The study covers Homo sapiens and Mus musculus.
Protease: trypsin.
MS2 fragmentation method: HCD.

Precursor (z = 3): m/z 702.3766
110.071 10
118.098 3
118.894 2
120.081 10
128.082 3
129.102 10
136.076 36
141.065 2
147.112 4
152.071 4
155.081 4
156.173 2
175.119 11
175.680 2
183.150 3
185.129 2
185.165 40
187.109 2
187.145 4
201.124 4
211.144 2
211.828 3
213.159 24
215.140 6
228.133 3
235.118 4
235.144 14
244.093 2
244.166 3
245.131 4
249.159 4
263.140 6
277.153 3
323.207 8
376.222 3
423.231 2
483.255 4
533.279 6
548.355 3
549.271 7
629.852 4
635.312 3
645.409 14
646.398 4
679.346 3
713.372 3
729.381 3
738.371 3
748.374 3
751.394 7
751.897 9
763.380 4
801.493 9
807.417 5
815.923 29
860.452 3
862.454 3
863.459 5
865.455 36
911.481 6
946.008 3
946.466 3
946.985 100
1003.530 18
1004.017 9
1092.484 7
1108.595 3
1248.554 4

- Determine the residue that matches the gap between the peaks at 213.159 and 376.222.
  Taking the difference yields 163.063, in agreement with tyrosine (Y), residue mass 163.063.

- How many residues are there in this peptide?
  The peptide is 17 residues long.

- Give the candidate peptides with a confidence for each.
  VLYVENERWDGVPFILR
Est. probability: 99%
Lower-ranked matches: none found

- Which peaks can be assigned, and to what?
  120.081 immonium F; 136.076 immonium Y; 175.119 y1; 185.165 a2; 213.159 b2; 235.144 int(YV-CO); 244.093 int(EN); 245.131 int(PF); 249.159 int(LY-CO); 263.140 int(YV); 277.153 int(LY); 323.207 y5++; 376.222 b3; 548.355 y4; 629.852 y10++; 645.409 y5; 751.394 y12++; 751.897 y12++ isotope; 801.493 y7; 815.923 y13++; 865.455 y14++; 946.985 y15++; 1003.530 b8

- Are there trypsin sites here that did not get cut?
  Yes, 1; the enzyme did not cut after R8.

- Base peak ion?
  m/z 946.985 corresponds to y15++, i.e. the last 15 residues (YVENERWDGVPFILR), charge 2+.

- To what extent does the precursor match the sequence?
  By calculation the m/z is 702.3775, which means an error of -1.2 ppm.